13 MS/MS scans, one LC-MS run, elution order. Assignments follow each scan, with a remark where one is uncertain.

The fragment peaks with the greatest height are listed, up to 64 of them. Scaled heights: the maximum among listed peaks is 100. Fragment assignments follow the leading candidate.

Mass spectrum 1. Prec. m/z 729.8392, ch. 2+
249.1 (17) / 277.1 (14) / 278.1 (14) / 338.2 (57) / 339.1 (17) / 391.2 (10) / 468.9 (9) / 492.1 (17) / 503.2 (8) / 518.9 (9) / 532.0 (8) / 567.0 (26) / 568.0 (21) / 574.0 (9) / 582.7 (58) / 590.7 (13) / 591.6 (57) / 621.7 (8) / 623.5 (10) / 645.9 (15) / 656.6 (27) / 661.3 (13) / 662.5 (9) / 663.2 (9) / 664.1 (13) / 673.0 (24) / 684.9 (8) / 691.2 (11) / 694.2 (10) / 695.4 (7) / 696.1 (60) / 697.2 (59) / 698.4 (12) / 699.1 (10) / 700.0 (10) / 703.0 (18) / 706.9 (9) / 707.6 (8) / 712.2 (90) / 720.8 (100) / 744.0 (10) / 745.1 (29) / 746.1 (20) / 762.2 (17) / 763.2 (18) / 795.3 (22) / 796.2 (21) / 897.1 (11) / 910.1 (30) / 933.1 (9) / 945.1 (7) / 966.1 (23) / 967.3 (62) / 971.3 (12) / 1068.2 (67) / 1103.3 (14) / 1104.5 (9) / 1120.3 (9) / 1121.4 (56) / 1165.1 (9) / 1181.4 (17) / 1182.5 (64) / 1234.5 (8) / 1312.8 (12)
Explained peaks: a2 = 249.1 | b2 = 277.1 | y2 = 338.2 | b3 = 391.2 | b4 = 492.1 | b5-NH3 = 532.0 | y10^2 = 591.6 | b6 = 663.2 | precursor-H2O^2 = 720.8 | b7-NH3 = 745.1 | b7 = 762.2 | y7 = 910.1 | y8 = 967.3 | y9 = 1068.2 | b10-H2O = 1103.3 | b10-H2O iso1 = 1104.5 | b10 = 1121.4 | y10 = 1182.5
Proposed sequence: IYNTGNVEN[+0.9840]DYR
Assignment confidence: weak, 45%
Lower-ranked matches: IYNTGN[+0.9840]VENDYR, very weak, 35%; IYNTGNVENDYR via the M+1 peak, very weak, 10%
Deamidation and a 13C precursor both add about 1 Da.

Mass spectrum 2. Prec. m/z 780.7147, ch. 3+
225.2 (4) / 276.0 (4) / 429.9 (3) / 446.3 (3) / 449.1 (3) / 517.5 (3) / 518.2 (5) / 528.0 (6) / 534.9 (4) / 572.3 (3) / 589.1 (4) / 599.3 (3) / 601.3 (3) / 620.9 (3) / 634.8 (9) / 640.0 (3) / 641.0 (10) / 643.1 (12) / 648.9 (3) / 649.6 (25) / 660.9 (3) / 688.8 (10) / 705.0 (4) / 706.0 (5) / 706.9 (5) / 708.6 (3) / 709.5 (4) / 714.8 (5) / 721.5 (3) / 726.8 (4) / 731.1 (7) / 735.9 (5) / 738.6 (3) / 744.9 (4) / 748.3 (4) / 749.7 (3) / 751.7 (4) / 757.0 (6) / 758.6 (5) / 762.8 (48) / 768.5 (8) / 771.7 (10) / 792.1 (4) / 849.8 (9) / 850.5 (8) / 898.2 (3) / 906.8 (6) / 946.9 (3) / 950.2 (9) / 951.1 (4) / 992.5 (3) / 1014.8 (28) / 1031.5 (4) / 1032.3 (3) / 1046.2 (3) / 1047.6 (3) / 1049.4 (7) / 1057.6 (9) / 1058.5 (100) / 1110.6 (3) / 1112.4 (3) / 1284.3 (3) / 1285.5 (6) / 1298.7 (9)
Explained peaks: b2 = 225.2 | y5 = 601.3 | b6 = 641.0 | y11^2 or b11^2 = 643.1 | b12^2 = 721.5 | y13^2 = 757.0 | y14^2 = 849.8 | y16^2 = 950.2 | y17^2 = 1014.8 | b18^2 = 1047.6 | y18^2 = 1058.5 | b11 = 1285.5
Proposed sequence: SHSESIWVETERPISPEEAR via the M+1 peak
Assignment confidence: very strong, 99%

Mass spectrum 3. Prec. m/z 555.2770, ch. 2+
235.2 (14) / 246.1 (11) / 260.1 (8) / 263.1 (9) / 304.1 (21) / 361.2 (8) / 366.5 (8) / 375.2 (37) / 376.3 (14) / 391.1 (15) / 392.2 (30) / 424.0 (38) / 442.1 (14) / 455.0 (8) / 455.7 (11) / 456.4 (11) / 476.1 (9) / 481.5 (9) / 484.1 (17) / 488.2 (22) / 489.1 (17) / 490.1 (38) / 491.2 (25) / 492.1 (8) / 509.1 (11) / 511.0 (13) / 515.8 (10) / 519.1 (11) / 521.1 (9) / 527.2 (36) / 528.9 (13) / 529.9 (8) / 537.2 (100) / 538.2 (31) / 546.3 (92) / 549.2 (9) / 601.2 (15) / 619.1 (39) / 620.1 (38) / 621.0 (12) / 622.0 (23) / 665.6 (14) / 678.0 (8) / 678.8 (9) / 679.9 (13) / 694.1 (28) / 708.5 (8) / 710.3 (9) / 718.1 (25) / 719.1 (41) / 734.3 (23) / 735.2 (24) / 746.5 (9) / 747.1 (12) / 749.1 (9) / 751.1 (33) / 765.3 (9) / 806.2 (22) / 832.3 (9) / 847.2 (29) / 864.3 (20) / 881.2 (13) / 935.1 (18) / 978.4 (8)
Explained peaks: a2 = 235.2 | b2 = 263.1 | y2 = 304.1 | y3 = 375.2 | b3 = 391.1 | y7^2 = 424.0 | y4 = 488.2 | b4 = 490.1 | y5 = 619.1 | y6 = 718.1 | b6 = 734.3
Proposed sequence: DFQVMLAER via the M+1 peak
Assignment confidence: very strong, 99%

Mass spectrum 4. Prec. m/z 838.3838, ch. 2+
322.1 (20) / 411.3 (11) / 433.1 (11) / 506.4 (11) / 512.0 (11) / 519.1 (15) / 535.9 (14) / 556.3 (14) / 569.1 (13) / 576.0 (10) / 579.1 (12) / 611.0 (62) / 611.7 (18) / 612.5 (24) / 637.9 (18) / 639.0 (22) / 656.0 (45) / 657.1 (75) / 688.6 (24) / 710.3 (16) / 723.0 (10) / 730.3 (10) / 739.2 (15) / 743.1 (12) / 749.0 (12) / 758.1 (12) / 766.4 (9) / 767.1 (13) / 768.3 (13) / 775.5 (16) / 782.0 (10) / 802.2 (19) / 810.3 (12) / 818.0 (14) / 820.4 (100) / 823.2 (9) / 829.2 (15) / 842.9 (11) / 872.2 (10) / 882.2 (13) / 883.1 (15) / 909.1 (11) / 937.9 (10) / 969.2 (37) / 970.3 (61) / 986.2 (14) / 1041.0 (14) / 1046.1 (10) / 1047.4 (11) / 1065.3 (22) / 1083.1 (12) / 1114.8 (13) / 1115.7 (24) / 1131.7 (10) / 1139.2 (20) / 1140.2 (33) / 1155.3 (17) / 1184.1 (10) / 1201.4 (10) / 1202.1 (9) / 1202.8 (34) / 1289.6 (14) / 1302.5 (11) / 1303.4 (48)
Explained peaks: y2 = 322.1 | b5 = 535.9 | y5 = 611.0 | y6 = 710.3 | y7 = 767.1 | y8 = 882.2 | y9 = 969.2 | y11 = 1139.2 | y12 = 1302.5
Proposed sequence: ESGVYGLSDGVSSDFR via the M+1 peak
Assignment confidence: very strong, 99%

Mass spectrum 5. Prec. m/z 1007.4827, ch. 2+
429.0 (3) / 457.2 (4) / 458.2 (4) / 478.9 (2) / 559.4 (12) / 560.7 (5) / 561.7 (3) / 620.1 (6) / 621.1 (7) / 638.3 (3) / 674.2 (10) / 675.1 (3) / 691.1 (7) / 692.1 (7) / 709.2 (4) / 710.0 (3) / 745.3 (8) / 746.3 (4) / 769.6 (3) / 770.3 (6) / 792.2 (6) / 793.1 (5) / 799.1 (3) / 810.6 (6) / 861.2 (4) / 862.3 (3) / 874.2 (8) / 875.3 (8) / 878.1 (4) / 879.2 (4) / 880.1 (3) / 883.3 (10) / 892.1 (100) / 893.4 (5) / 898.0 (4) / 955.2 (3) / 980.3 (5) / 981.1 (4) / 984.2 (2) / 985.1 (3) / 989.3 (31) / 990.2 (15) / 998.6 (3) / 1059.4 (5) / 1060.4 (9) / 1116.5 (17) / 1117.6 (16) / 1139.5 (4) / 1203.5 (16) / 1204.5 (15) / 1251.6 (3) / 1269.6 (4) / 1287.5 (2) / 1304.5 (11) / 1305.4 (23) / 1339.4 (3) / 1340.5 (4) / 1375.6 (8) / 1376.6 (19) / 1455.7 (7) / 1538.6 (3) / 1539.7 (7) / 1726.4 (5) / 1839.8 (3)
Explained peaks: b4-H2O = 457.2 | y4 = 458.2 | y5 = 559.4 | b5-H2O = 620.1 | b5-NH3 = 621.1 | b5 = 638.3 | y6 = 674.2 | y6 iso1 = 675.1 | b6 = 709.2 | y7 = 745.3 | y7 iso1 = 746.3 | b7-H2O = 792.2 | y8 = 874.2 | y17-H2O^2 or y17-NH3^2 = 883.3 | y17^2 = 892.1 | y10 = 1059.4 | y11 = 1116.5 | b11 = 1139.5 | y12 = 1203.5 | y12 iso1 = 1204.5 | y13-NH3 = 1287.5 | y13 = 1304.5 | b13 = 1339.4 | y14 = 1375.6
Proposed sequence: ETPFYATSGGQEADTGIIR via the M+1 peak
Assignment confidence: strong, 90%
Lower-ranked matches: ETPFYATSGGQ[+0.9840]EADTGIIR, very weak, 10%
Deamidation and a 13C precursor both add about 1 Da.

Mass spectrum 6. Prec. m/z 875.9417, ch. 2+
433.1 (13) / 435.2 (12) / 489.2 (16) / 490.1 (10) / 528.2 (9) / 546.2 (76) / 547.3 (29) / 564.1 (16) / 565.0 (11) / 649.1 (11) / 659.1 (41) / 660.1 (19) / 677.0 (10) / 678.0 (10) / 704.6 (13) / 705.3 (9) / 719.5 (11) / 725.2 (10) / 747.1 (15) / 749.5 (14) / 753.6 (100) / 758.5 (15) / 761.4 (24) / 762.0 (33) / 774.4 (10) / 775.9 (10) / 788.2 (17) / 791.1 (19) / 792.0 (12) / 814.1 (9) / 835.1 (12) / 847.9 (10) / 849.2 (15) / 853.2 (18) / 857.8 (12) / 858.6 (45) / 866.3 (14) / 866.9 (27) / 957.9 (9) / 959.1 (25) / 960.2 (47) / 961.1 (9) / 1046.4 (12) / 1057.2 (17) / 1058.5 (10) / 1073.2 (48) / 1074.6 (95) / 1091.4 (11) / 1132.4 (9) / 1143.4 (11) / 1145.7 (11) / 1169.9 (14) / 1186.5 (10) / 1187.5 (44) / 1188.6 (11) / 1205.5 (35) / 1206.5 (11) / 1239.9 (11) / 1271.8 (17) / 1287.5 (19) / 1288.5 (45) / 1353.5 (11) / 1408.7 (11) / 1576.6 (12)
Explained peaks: y5 = 489.2 | y6 = 546.2 | y6 iso1 = 547.3 | b5 = 564.1 | a6 = 649.1 | y7 = 659.1 | y7 iso1 = 660.1 | b6 = 677.0 | y15^2 = 758.5 | y8 = 788.2 | b7 = 791.1 | b7 iso1 = 792.0 | precursor-H2O^2 = 866.3 | y10 = 959.1 | y11 = 1073.2 | b10 = 1091.4 | y12 = 1186.5 | y13 = 1287.5
Proposed sequence: AYDITLNGNEIGGGSIR via the M+1 peak
Assignment confidence: weak, 45%
Lower-ranked matches: AYDITLN[+0.9840]GNEIGGGSIR, very weak, 35%; AYDITLNGN[+0.9840]EIGGGSIR, very weak, 20%
Deamidation and a 13C precursor both add about 1 Da.

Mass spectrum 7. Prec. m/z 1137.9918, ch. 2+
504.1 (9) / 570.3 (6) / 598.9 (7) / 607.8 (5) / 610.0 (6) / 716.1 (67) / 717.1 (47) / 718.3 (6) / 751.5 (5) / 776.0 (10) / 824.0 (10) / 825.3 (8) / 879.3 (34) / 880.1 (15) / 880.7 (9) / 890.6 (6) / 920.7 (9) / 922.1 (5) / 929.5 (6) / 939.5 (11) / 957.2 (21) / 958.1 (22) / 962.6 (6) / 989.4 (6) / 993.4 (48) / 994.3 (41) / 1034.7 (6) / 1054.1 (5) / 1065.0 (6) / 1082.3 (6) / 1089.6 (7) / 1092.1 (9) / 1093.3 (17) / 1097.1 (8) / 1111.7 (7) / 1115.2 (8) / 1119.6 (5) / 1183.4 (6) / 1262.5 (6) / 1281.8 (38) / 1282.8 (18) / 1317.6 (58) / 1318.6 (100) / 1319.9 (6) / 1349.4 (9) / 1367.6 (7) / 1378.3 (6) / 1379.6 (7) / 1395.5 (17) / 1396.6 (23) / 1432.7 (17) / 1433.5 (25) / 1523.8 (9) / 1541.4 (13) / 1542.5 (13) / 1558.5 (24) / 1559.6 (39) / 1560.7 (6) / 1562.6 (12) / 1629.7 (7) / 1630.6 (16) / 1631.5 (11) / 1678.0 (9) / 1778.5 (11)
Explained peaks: y4 = 504.1 | a5 = 570.3 | y6 = 716.1 | y7 = 879.3 | y7 iso1 = 880.1 | y15-H2O^2 = 880.7 | b8 = 957.2 | y9 = 1093.3 | y11 = 1318.6 | b12-H2O = 1378.3 | b12-NH3 = 1379.6 | b12 = 1396.6 | y12 = 1433.5 | b13-H2O = 1541.4 | b13 = 1559.6 | b13 iso1 = 1560.7 | y13 = 1562.6 | y15 = 1778.5
Proposed sequence: GYEFTDEDPQVN[+0.9840]YPDELDK
Assignment confidence: weak, 50%
Lower-ranked matches: GYEFTDEDPQ[+0.9840]VNYPDELDK, very weak, 35%; another sequence or form, very weak, 15%

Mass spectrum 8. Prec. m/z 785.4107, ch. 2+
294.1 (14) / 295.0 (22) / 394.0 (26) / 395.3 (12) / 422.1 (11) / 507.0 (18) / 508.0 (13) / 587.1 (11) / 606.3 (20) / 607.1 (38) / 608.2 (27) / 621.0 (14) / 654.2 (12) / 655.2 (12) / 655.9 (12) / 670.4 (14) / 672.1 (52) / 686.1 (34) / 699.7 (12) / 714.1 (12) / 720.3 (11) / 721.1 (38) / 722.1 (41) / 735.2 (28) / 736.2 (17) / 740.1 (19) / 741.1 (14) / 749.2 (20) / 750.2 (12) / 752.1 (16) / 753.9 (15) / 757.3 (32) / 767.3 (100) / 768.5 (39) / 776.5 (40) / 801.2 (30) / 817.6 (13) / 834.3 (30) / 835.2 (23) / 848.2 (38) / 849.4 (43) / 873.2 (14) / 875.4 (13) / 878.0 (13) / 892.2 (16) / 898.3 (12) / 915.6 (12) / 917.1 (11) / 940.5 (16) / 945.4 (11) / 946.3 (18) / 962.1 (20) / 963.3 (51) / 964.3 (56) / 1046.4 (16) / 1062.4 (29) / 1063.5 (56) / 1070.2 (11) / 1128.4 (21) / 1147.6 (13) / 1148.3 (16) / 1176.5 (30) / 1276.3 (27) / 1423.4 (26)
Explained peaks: y2 = 294.1 | b2 = 295.0 | b3 = 394.0 | y3 = 422.1 | b4 = 507.0 | b5 = 606.3 | y5 = 607.1 | y6 = 722.1 | b6 = 735.2 | b6 iso1 = 736.2 | precursor-H2O^2 = 776.5 | b7 = 848.2 | b8-NH3 or y8-H2O = 946.3 | b8 = 963.3 | y8 = 964.3 | y9-NH3 = 1046.4 | y9 = 1063.5 | b10 = 1148.3 | y10 = 1176.5 | b11 = 1276.3 | b12 = 1423.4
Proposed sequence: MYVIVEIN[+0.9840]GQQFK
Assignment confidence: moderate, 75%
Lower-ranked matches: MYVIVEINGQQFK via the M+1 peak, very weak, 15%
Deamidation and a 13C precursor both add about 1 Da.

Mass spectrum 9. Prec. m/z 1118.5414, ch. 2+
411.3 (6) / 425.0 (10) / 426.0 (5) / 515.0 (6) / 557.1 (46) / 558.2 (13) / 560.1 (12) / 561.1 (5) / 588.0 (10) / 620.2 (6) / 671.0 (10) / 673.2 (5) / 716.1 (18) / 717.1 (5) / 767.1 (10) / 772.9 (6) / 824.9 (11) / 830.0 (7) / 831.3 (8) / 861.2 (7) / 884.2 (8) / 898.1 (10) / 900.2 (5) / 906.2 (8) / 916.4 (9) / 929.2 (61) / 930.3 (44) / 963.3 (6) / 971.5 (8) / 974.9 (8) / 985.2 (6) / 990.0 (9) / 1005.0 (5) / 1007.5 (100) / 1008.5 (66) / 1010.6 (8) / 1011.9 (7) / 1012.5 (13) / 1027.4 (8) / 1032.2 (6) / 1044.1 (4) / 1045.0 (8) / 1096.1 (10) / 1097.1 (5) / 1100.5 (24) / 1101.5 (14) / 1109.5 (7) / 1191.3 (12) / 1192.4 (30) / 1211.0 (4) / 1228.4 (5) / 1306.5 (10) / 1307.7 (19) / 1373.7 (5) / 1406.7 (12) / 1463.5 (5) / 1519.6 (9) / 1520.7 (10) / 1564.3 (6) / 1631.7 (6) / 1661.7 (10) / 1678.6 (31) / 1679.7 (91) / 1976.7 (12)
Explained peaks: b3 = 425.0 | y5 = 557.1 | y5 iso1 = 558.2 | a4 = 560.1 | b4 = 588.0 | b5 = 716.1 | b5 iso1 = 717.1 | b6 = 830.0 | b7 = 929.2 | b7 iso1 = 930.3 | y9 = 1007.5 | y9 iso1 = 1008.5 | b8-NH3 = 1027.4 | b18^2 = 1045.0 | y11 = 1191.3 | b10 = 1228.4 | y12 = 1306.5 | y14 = 1519.6 | y14 iso1 = 1520.7 | b14 = 1678.6
Proposed sequence: C[+125.0477]PVYQNVDALPHTDPAEIK via the M+1 peak
Assignment confidence: very strong, 99%

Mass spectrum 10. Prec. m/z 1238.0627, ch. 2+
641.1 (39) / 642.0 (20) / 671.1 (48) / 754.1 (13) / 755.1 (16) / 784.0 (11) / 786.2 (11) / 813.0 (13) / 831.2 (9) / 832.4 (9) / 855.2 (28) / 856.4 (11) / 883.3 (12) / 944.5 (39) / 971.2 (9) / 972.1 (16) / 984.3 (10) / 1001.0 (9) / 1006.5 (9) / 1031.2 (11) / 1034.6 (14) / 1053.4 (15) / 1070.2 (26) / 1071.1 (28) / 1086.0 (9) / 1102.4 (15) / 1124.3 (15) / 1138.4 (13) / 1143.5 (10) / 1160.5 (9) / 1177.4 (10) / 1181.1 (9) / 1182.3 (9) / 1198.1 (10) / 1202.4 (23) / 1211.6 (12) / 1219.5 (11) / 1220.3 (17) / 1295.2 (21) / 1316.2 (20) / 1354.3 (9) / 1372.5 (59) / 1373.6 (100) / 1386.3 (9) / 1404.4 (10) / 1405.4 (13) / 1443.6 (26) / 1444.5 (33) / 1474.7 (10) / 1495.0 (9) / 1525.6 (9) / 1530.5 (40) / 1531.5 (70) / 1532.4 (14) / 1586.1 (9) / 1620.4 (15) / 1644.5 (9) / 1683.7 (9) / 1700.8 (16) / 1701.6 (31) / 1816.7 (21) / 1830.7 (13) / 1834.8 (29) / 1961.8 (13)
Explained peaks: y5 = 641.1 | y5 iso1 = 642.0 | y6 = 754.1 | b8 = 831.2 | y7 = 855.2 | y7 iso1 = 856.4 | b9 = 944.5 | y8 = 984.3 | b10 = 1031.2 | y9-H2O = 1053.4 | y9 = 1071.1 | b11 = 1102.4 | y10 = 1202.4 | y11 = 1316.2 | y12 = 1373.6 | b14 = 1404.4 | y13 = 1444.5 | y14 = 1531.5 | y14 iso1 = 1532.4 | b16 = 1620.4 | y15 = 1644.5 | y16-H2O = 1683.7 | y16 = 1701.6 | b18-H2O = 1816.7 | y17 = 1830.7 | b18 = 1834.8 | y18 = 1961.8
Proposed sequence: EIEAAMEGLSAGNMSQ[+0.9840]TLSYESR
Assignment confidence: strong, 85%
Lower-ranked matches: another sequence or form, very weak, 15%

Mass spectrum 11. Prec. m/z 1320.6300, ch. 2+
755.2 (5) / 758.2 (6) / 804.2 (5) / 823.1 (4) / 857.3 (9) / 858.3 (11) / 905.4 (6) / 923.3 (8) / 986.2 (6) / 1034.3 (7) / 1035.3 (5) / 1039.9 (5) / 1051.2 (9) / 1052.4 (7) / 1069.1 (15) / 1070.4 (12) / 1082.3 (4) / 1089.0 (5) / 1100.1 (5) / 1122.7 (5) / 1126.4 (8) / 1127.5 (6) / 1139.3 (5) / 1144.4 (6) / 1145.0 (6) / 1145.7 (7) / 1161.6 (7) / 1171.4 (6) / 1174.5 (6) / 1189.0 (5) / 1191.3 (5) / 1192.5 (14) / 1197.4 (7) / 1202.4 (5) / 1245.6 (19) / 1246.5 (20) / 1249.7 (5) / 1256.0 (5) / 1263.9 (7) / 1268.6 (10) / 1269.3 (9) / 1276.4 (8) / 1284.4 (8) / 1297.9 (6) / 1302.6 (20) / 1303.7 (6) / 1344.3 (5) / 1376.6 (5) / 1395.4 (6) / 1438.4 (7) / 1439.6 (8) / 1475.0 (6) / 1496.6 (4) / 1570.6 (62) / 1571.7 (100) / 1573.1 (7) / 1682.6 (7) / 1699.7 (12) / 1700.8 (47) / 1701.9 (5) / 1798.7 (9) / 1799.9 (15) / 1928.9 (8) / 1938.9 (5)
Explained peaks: y6 = 758.2 | b7-H2O = 823.1 | y7 = 857.3 | b8-NH3 = 923.3 | b9-H2O = 1051.2 | y9-NH3 = 1070.4 | y10-H2O = 1126.4 | y10 = 1144.4 | y11 = 1245.6 | y22^2 = 1246.5 | b12-H2O = 1376.6 | y14 = 1570.6 | y15 = 1699.7 | y16 = 1798.7
Proposed sequence: FNGTEYEVEPEVTGTEVNQDLLR via the M+1 peak
Assignment confidence: very strong, 98%

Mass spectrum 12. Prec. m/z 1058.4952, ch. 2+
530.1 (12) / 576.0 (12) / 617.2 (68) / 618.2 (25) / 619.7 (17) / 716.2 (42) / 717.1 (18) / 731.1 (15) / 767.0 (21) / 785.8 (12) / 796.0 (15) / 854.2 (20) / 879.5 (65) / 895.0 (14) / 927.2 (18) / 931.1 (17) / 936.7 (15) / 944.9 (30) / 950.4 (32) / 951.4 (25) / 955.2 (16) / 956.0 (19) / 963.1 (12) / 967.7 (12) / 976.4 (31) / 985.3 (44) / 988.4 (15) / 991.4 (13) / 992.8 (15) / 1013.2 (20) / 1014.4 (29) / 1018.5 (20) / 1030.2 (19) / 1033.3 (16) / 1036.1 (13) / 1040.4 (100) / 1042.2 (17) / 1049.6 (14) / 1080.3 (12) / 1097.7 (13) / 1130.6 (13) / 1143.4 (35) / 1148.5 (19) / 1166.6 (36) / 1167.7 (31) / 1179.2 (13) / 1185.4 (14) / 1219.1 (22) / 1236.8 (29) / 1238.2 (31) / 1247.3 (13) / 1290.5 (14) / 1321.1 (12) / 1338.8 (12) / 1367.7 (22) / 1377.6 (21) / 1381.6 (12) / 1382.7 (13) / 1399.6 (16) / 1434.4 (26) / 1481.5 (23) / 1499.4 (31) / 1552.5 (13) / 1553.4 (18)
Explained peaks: y4 = 530.1 | y5 = 617.2 | y5 iso1 = 618.2 | y6 = 716.2 | y6 iso1 = 717.1 | y7 = 879.5 | y8 = 950.4 | y8 iso1 = 951.4 | b10-H2O = 1018.5 | y10 = 1166.6 | y10 iso1 = 1167.7 | b13-H2O = 1381.6 | b13-H2O iso1 = 1382.7 | b13 = 1399.6 | y13 = 1552.5
Proposed sequence: GSGFDVWEASEAYVSNIRQ via the M+1 peak
Assignment confidence: very strong, 99%

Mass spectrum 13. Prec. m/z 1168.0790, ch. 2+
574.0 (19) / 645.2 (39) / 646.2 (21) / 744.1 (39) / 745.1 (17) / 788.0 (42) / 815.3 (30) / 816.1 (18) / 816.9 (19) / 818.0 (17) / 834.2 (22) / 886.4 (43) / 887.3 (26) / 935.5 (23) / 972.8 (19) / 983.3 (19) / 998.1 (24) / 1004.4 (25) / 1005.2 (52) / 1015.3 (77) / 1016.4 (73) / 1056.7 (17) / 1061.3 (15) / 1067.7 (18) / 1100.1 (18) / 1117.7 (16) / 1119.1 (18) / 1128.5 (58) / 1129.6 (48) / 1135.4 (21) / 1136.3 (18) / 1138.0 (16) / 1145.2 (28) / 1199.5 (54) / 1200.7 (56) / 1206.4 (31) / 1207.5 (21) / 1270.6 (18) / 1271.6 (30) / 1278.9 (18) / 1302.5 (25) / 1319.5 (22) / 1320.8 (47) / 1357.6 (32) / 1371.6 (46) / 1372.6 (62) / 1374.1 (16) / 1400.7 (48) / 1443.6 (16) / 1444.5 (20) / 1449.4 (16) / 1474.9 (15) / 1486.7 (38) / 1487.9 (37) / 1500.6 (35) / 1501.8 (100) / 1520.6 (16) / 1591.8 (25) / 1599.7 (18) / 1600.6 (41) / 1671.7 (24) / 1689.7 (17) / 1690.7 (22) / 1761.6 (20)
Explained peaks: y5 = 574.0 | y6 = 645.2 | y7 = 744.1 | y7 iso1 = 745.1 | y8 = 815.3 | y8 iso1 = 816.1 | b8 = 834.2 | y9 = 886.4 | y9 iso1 = 887.3 | y10 = 1015.3 | y21^2 = 1067.7 | y11 = 1128.5 | y11 iso1 = 1129.6 | b11 = 1135.4 | b11 iso1 = 1136.3 | y12 = 1199.5 | b12 = 1206.4 | b12 iso1 = 1207.5 | y13 = 1270.6 | b13-NH3 = 1302.5 | b13 = 1319.5 | y14 = 1371.6 | y15 = 1500.6 | y16 = 1599.7 | b17-H2O = 1671.7 | b17 = 1689.7 | b17 iso1 = 1690.7
Proposed sequence: AEAYNDAVETAAIEAAVANAEIK via the M+1 peak
Assignment confidence: very strong, 99%

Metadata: The proteins were cleaved with trypsin. MS2 spectra: CID, acquired on Orbitrap Fusion Lumos. Expect fragment mass errors of up to 0.5 m/z.